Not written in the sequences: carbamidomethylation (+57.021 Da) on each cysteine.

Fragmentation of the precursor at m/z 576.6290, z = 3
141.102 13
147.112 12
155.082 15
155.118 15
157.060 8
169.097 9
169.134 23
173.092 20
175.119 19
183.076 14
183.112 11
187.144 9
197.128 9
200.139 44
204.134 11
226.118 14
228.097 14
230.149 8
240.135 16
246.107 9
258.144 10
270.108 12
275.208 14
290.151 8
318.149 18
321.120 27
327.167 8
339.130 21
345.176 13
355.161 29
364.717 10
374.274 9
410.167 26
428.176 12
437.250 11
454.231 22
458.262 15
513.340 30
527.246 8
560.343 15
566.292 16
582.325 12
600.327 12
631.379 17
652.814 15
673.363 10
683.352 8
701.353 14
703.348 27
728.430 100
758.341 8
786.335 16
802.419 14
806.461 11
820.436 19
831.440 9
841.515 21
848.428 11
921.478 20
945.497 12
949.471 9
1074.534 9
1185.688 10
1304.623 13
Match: NIPVTEENKHEYVR, probability 99%
Mods: none | Chemical formula: C75H118N22O25 | Mass error: +0.8 ppm | Explained intensity: 17% | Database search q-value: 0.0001 | From protein: HECT-type E3 ubiquitin transferase (MMYC01_200758, A0A175WGI9) | Protein positions: 3899-3912 | Organism: Madurella mycetomatis | Measured neutral mass: 1726.865 Da | Stretches of unproven order: N1-V4, T5-E6, Y12-V13
Assignments: 175.119 y1, 437.250 y3, 566.292 y4, 703.348 y5, 831.440 y6, 945.497 y7, 1074.534 y8, 1304.623 y10, 652.814 y10++, 200.139 a2

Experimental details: The sample was obtained from Madurella mycetomatis. Sample conditions: strain: MM55; material: mycelia; treatment: iron limitation; time: 7 days; medium: iron-deplete yeast nitrogen base with glucose and glutamine, pH 6.5; extract: SDS lysate, FASP tryptic digest. The peptides come from proteins digested with trypsin. MS/MS on Q Exactive, fragmentation by HCD.